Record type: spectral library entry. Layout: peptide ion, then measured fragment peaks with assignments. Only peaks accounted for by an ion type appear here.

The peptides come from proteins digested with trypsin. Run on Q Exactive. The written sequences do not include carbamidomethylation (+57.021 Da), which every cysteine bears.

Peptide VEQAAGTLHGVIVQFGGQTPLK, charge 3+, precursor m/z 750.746
172.108;0.10[internal QA-CO] 200.104;0.25[internal QA] 201.124;0.84[a2] 229.120;0.81[b2] 240.099;0.09[internal EQ-H2O]
258.108;0.07[internal EQ] 260.198;0.08[y2] 311.138;0.10[internal EQA-H2O] 329.147;0.26[internal EQA] 357.180;0.46[b3]
357.251;0.58[y3] 407.243;0.08[internal LHGV] 409.220;0.09[internal GTLH] 428.217;0.21[b4] 458.302;0.25[y4]
479.267;0.24[y9-H2O 2+] 532.284;0.07[b11 2+] 643.384;0.20[y6] 700.403;0.80[y7] 740.921;0.18[y14 2+]
741.423;0.27[y14 2+ iso1] 847.471;1.00[y8] 876.503;0.23[y17 2+] 912.018;0.30[y18 2+] 947.535;0.52[y19 2+]
958.506;0.26[y9-NH3] 975.530;0.38[y9] 1002.565;0.09[y20-H2O 2+] 1003.054;0.40[y20-NH3 2+] 1011.571;0.21[y20 2+]
1063.554;0.31[b11] 1074.603;0.43[y10] 1176.647;0.22[b12] 1187.689;0.30[y11] 1286.765;0.08[y12]
1343.777;0.36[y13] 1480.836;0.20[y14]
Confidence: 99%

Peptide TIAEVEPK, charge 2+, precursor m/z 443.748
70.066;0.03[imm P] 72.082;0.03[imm V] 74.061;0.05[a1] 84.045;0.02[imm E-H2O] 84.082;0.05[imm K-NH3]
86.097;0.12[imm L/I] 129.103;0.05[y1-H2O] 130.087;0.01[y1-NH3] 147.114;0.04[y1] 173.093;0.01[internal AE-CO]
187.145;1.00[a2] 201.088;0.05[internal AE] 215.140;0.15[b2] 226.156;0.04[y2-H2O] 229.119;0.02[internal EV]
244.167;0.39[y2] 300.157;0.04[internal AEV] 355.199;0.06[y3-H2O] 373.210;0.02[y3] 429.202;0.02[internal AEVE]
472.279;0.06[y4] 601.322;0.04[y5] 672.360;0.35[y6]
Confidence: 99%

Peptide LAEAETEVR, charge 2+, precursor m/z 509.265
72.082;0.06[imm V] 74.061;0.01[imm T] 84.045;0.04[imm E-H2O] 86.097;1.00[imm L/I] 102.056;0.12[imm E]
157.134;0.61[a2] 173.093;0.08[internal AE-CO] 175.120;0.14[y1] 183.078;0.06[internal AE-H2O] 185.129;0.57[b2]
201.088;0.13[internal AE] 231.099;0.02[internal ET] 272.127;0.04[internal AEA] 274.189;0.16[y2] 314.173;0.11[b3]
385.217;0.03[y3-H2O] 403.232;0.06[y3] 504.281;0.19[y4] 615.317;0.04[y5-H2O] 633.324;0.24[y5]
704.362;0.40[y6] 815.394;0.10[y7-H2O] 816.383;0.02[y7-NH3] 833.405;0.61[y7] 904.442;0.33[y8]
Confidence: 99%

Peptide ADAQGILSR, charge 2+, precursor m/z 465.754
84.045;0.04[imm Q-NH3] 86.097;0.10[imm L/I] 101.072;0.13[imm Q] 158.093;0.02[y1-NH3] 159.077;0.22[a2]
175.120;0.11[y1] 186.089;0.02[internal QG] 187.072;0.44[b2] 200.104;0.17[internal AQ] 230.115;0.04[a3]
240.099;0.04[b3-H2O] 245.126;0.04[y2-NH3] 257.126;0.14[internal AQG] 258.109;0.14[b3] 262.152;0.16[y2]
299.174;0.01[internal QGI] 315.131;0.04[internal DAQ] 328.199;0.14[y6-H2O 2+] 337.205;0.01[y6 2+] 358.211;0.03[y3-NH3]
364.208;0.03[y7-NH3 2+] 368.159;0.01[b4-H2O] 372.152;0.02[internal DAQG] 375.237;0.29[y3] 386.169;0.01[b4]
443.194;0.02[b5] 488.322;0.10[y4] 545.343;1.00[y5] 655.389;0.02[y6-H2O] 656.376;0.15[y6-NH3]
673.403;0.23[y6] 727.412;0.03[y7-NH3] 744.440;0.21[y7] 842.439;0.01[y8-NH3] 859.467;0.04[y8]
Confidence: 99%

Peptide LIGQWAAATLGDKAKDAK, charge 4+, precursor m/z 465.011
129.103;0.65[y1-H2O] 130.087;0.13[y1-NH3] 147.114;0.36[y1] 159.093;0.49[imm W] 199.182;1.00[a2]
200.140;0.11[y2-H2O] 218.151;0.85[y2] 227.176;0.34[b2] 244.130;0.13[internal AAT] 299.173;0.11[internal IGQ]
333.178;0.11[y3] 412.256;0.08[b4] 416.732;0.24[y8 2+] 443.205;0.09[internal GQWA] 473.275;0.47[y9 2+]
485.255;0.08[internal IGQW] 523.801;0.45[y10 2+] 532.312;0.08[y5] 559.316;0.49[y11 2+] 585.833;0.21[y12-H2O 2+]
594.838;0.90[y12 2+] 598.339;0.23[b5] 621.351;0.22[y13-H2O 2+] 630.355;0.40[y13 2+] 669.378;0.10[b6]
723.398;0.30[y14 2+] 832.464;0.51[y8] 945.542;0.10[y9]
Confidence: 99%

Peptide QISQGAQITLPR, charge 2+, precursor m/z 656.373
101.072;0.13[a1] 175.120;0.20[y1] 214.156;0.77[a2] 224.141;0.15[b2-H2O] 225.125;0.09[b2-NH3]
242.151;0.24[b2] 272.173;0.39[y2] 311.173;0.11[b3-H2O] 312.157;0.11[b3-NH3] 329.182;0.09[b3]
385.259;0.14[y3] 486.306;0.30[y4] 497.238;0.15[b5-NH3] 599.391;0.21[y5] 647.374;0.74[precursor-H2O 2+]
727.450;0.27[y6] 798.486;0.19[y7] 855.508;0.60[y8] 983.565;0.18[y9] 1070.604;1.00[y10]
Confidence: 99%